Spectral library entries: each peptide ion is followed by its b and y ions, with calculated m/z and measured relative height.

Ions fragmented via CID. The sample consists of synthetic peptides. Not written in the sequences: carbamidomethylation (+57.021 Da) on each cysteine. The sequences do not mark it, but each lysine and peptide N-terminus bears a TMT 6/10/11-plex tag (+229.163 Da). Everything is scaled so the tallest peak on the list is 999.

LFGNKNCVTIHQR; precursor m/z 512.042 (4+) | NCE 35
[654.368,999] = y5
[646.863,629] = b7^2
[566.848,480] = b6^2
[440.236,410] = y3
[553.320,320] = y4
[490.323,250] = b2
[746.921,200] = b9^2
[696.397,140] = b8^2
[327.688,130] = y5^2
[753.437,110] = y6
[581.664,100] = b11^3
[624.350,100] = b12^3
[303.178,90] = y2
[803.463,90] = b10^2
[220.622,80] = y3^2
[343.254,80] = b1
[500.275,80] = y10^3
[547.344,80] = b3
[277.164,50] = y4^2
[462.261,50] = y9^3
[568.305,50] = y12^3
[175.119,40] = y1
[377.222,40] = y6^2
[457.237,40] = y7^2
[661.387,40] = b4
[519.282,20] = y11^3
[692.888,20] = y9^2
[913.467,20] = y7

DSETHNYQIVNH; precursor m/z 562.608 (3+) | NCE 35
[659.317,999] = b9^2
[602.775,745] = b8^2
[765.873,694] = b11^2
[457.214,390] = b6^2
[538.746,356] = b7^2
[400.193,339] = b5^2
[662.319,305] = b4
[708.852,305] = b10^2
[512.752,237] = y8^2
[773.394,237] = y6
[887.437,203] = y7
[482.272,186] = y4
[345.197,169] = b1
[671.313,169] = y11^2
[432.229,152] = b2
[369.188,119] = y3
[799.378,119] = b5
[270.120,102] = y2
[610.331,102] = y5
[387.201,51] = y6^2
[444.222,34] = y7^2
[913.421,34] = b6
[1076.485,34] = b7

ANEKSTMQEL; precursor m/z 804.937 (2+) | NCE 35
[739.390,999] = b9^2
[674.868,509] = b8^2
[610.839,180] = b7^2
[545.319,120] = b6^2
[1065.581,100] = y7
[544.293,70] = b3
[1220.671,40] = b7
[1308.667,40] = y9
[301.207,30] = b1
[494.795,30] = b5^2
[901.551,30] = b4
[415.250,20] = b2
[988.583,20] = b5
[1089.630,20] = b6
[1194.624,20] = y8
[389.203,10] = y3

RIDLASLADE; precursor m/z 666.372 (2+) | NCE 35
[592.845,999] = b9^2
[535.332,250] = b8^2
[614.382,160] = b3
[499.355,90] = b2
[443.271,70] = b6^2
[798.503,40] = b5
[1069.657,40] = b8
[534.241,30] = y5
[605.278,30] = y6
[885.536,30] = b6
[998.620,30] = b7
[263.087,20] = y2
[386.271,20] = b1
[399.755,20] = b5^2
[718.362,20] = y7
[727.466,20] = b4
[334.124,10] = y3
[833.389,10] = y8

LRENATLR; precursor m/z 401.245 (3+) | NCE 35
[514.309,999] = b7^2
[457.766,629] = b6^2
[389.251,549] = y3
[175.119,430] = y1
[288.203,280] = y2
[460.288,270] = y4
[371.724,250] = b4^2
[574.331,220] = y5
[314.703,210] = b3^2
[343.254,110] = b1
[250.181,80] = b2^2
[407.243,70] = b5^2
[703.373,60] = y6
[230.648,50] = y4^2
[499.355,50] = b2
[352.190,40] = y6^2
[430.241,40] = y7^2
[914.526,40] = b6
[287.669,30] = y5^2
[628.398,20] = b3
[195.129,10] = y3^2

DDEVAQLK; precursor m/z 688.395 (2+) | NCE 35
[460.224,999] = b2
[916.567,849] = y6
[589.267,809] = b3
[376.276,500] = y1
[887.431,490] = b6
[489.360,450] = y2
[787.524,440] = y5
[759.372,410] = b5
[1031.593,390] = y7
[1000.515,370] = b7
[617.418,360] = y3
[345.197,300] = b1
[458.787,70] = y6^2

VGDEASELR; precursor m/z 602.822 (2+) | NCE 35
[917.441,999] = b7
[501.287,859] = b3
[288.203,799] = y2
[704.357,669] = y6
[575.315,250] = y5
[876.406,220] = y8
[630.330,200] = b4
[1030.525,190] = b8
[701.367,110] = b5
[329.239,100] = b1
[788.399,100] = b6
[386.260,60] = b2
[175.119,50] = y1
[504.278,20] = y4
[819.384,20] = y7
[417.246,10] = y3

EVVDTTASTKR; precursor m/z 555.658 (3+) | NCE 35
[497.298,999] = y7^2
[672.377,440] = b4
[745.927,130] = b10^2
[653.880,110] = y10^2
[458.281,70] = b2
[359.213,50] = b1
[604.346,30] = y9^2
[175.119,20] = y1
[360.732,20] = y4^2
[773.424,20] = b5
[396.250,10] = y5^2
[446.774,10] = y6^2
[720.457,10] = y4
[791.494,10] = y5
[874.472,10] = b6

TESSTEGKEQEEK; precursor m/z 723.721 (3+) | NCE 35
[653.374,999] = y7^2
[704.372,699] = b9^2
[897.444,689] = b12^2
[855.452,569] = y11^2
[864.415,430] = b6
[832.923,420] = b11^2
[768.401,370] = b10^2
[376.276,360] = y1
[919.973,320] = y12^2
[639.851,290] = b8^2
[762.419,270] = y4
[505.318,260] = y2
[634.361,260] = y3
[460.260,250] = b2
[891.462,190] = y5
[811.935,160] = y10^2
[331.218,150] = b1
[735.372,140] = b5
[921.436,130] = b7
[624.864,110] = y6^2
[547.292,100] = b3
[446.235,80] = y5^2
[1305.741,30] = y7
[1278.694,20] = b8
[1407.737,20] = b9
[1664.838,20] = b11
[1248.720,10] = y6

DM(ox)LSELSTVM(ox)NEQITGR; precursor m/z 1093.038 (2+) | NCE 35
[1021.507,999] = b7
[1063.520,999] = y9
[574.331,500] = y5
[821.391,500] = b5
[934.475,500] = b6
[964.452,500] = y8
[1251.600,500] = y11
[1364.684,500] = y12